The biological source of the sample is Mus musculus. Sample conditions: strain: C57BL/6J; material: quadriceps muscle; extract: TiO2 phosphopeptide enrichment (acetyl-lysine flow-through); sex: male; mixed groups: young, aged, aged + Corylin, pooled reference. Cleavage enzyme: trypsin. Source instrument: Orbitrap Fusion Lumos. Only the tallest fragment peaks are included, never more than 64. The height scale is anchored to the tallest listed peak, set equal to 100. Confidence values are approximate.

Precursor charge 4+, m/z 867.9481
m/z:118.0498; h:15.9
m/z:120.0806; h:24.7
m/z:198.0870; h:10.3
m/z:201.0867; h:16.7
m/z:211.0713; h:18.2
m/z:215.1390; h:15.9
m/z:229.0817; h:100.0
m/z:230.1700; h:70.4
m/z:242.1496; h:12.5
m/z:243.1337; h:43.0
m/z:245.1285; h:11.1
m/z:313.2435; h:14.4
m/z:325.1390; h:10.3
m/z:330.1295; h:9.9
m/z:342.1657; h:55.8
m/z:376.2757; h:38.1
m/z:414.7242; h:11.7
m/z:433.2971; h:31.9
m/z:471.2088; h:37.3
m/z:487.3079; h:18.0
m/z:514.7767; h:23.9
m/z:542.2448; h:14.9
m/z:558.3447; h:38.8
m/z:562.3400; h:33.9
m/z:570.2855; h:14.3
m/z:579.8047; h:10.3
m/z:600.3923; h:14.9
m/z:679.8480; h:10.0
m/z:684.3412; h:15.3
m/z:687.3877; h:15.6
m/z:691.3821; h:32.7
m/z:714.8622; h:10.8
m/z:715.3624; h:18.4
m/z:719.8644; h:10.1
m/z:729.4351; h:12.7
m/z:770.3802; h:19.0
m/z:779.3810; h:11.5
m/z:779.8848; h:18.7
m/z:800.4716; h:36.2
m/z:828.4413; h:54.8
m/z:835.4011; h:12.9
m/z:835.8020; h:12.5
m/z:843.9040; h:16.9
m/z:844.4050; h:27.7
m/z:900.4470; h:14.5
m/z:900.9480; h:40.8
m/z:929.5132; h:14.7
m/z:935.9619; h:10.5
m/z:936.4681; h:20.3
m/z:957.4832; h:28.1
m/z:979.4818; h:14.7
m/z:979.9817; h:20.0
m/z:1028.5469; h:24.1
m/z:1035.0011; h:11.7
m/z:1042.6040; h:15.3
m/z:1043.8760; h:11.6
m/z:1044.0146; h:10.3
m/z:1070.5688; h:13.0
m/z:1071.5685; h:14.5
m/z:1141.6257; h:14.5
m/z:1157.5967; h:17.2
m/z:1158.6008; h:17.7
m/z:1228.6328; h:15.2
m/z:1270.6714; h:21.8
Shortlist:
  [TMT6plex]-QLEAEK[Succinyl]LELQSALEEAEASLEHEEGK[TMT6plex]	highly likely, 85%
  another sequence or form	less likely, 15%
Modified residues: a TMT 6/10/11-plex tag on the N-terminus, succinylation on K6 and a TMT 6/10/11-plex tag on K26 | Precursor error: +2.1 ppm | Bond coverage: 18 of 25 | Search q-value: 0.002 | Protein match: Myosin-7 (Myh7, Q91Z83) | Taxon: Mus musculus | Neutral mass: 3467.763 Da | Stretches of unproven order: Q1-K6, L9-Q10, A16-E17
Peak labels:
m/z 230.1700: intact tag
m/z 330.1295: int. EAE
m/z 376.2757: y1
m/z 414.7242: y5^2
m/z 433.2971: y2
m/z 514.7767: b6^2
m/z 562.3400: y3
m/z 691.3821: y4
m/z 714.8622: y11^2
m/z 715.3624: y11^2+i
m/z 770.3802: y12-H2O^2
m/z 779.3810: y12^2
m/z 779.8848: y12^2+i
m/z 828.4413: y5
m/z 843.9040: y13^2
m/z 844.4050: y13^2+i
m/z 900.4470: y14^2
m/z 935.9619: y15^2
m/z 936.4681: y15^2+i
m/z 957.4832: y6
m/z 979.4818: y16^2
m/z 979.9817: y16^2+i
m/z 1028.5469: b6
m/z 1035.0011: y17-NH3^2
m/z 1070.5688: y7
m/z 1071.5685: y7+i
m/z 1141.6257: b7
m/z 1157.5967: y8
m/z 1158.6008: y8+i
m/z 1228.6328: y9
m/z 1270.6714: b8